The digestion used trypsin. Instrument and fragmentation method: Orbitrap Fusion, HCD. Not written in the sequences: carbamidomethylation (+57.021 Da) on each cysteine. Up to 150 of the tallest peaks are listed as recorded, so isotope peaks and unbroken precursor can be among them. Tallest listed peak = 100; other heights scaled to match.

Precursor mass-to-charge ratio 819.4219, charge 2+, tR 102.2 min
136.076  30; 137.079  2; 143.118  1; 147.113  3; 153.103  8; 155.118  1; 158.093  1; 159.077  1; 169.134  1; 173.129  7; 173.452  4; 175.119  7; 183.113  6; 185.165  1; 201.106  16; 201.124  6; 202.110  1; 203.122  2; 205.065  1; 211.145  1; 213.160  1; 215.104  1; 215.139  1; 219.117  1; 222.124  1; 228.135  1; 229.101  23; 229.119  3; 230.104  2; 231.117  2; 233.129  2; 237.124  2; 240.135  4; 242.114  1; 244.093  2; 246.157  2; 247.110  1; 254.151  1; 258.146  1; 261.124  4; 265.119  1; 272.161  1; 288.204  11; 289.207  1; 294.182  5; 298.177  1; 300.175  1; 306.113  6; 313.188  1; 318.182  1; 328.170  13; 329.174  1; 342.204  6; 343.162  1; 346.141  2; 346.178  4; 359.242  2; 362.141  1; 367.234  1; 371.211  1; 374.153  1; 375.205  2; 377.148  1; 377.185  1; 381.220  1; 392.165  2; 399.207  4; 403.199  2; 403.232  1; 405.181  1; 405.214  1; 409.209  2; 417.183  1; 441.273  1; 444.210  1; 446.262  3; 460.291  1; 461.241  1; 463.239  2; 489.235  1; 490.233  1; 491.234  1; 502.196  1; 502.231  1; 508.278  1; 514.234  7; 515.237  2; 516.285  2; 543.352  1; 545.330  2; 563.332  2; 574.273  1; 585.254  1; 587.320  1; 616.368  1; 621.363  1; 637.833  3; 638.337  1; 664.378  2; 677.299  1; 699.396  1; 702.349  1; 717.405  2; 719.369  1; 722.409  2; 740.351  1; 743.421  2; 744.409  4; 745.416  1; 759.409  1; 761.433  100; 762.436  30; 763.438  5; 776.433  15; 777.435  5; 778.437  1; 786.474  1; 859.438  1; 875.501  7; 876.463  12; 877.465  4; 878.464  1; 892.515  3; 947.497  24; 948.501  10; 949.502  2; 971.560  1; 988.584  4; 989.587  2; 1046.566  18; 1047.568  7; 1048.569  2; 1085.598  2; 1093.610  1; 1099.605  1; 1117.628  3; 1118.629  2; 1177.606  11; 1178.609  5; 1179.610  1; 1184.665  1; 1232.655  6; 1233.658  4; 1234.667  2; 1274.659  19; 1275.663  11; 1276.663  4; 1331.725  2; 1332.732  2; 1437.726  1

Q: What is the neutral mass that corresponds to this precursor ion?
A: The value is 1636.829 Da, the product of (m/z − 1.00728) and 2.

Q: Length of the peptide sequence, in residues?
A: 15 amino acid residues.

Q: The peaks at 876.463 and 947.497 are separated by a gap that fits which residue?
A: A residue mass of 71.037, that of alanine (A), matches the observed gap of 71.034.

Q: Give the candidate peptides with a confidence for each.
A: VTYPMVADPTGFLAR
Match confidence: 99%
Competing matches: nothing close

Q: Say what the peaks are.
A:
- 175.119: y1
- 246.157: y2
- 359.242: y3
- 563.332: y5
- 664.378: y6
- 761.433: y7
- 381.220: y7 2+
- 876.463: y8
- 947.497: y9
- 1046.566: y10
- 1177.606: y11
- 1274.659: y12
- 637.833: y12 2+
- 1437.726: y13
- 719.369: y13 2+
- 201.124: b2
- 461.241: b4
- 158.093: y1-NH3
- 743.421: y7-H2O
- 744.409: y7-NH3
- 859.438: y8-NH3
- 183.113: b2-H2O
- 346.178: b3-H2O
- 574.273: b5-H2O
- 173.129: a2
- 159.077: internal TG
- 201.106: internal PM-CO
- 203.122: internal MV-CO
- 229.101: internal PM
- 231.117: internal MV
- 233.129: internal YP-CO
- 237.124: internal TY-CO
- 247.110: internal TY-H2O
- 261.124: internal YP
- 265.119: internal TY
- 318.182: internal GFL
- 328.170: internal PMV
- 392.165: internal YPM
- 399.207: internal PMVA
- 403.199: internal PTGF
- 417.183: internal MVAD
- 491.234: internal YPMV
- 514.234: internal PMVAD
- 516.285: internal PTGFL
- 587.320: internal PTGFLA
- 136.076: immonium Y
- 137.079: immonium Y isotope
- 202.110: internal PM-CO isotope
- 230.104: internal PM isotope
- 329.174: internal PMV isotope
- 515.237: internal PMVAD isotope
- 638.337: y12 2+ isotope
- 745.416: y7-NH3 isotope
- 762.436: y7 isotope
- 763.438: y7 2nd isotope
- 877.465: y8 isotope
- 878.464: y8 2nd isotope
- 948.501: y9 isotope
- 949.502: y9 2nd isotope
- 1047.568: y10 isotope
- 1048.569: y10 2nd isotope
- 1178.609: y11 isotope
- 1179.610: y11 2nd isotope
- 1275.663: y12 isotope
- 1276.663: y12 2nd isotope
Probably mixed in: EKFDNIGITLVDFK [z=2] - y1 147.113, b2 258.146, y2 294.182, b3 405.214, y3 409.209, y4 508.278, y5 621.363, y6 722.409, y8 892.515, y11 1234.667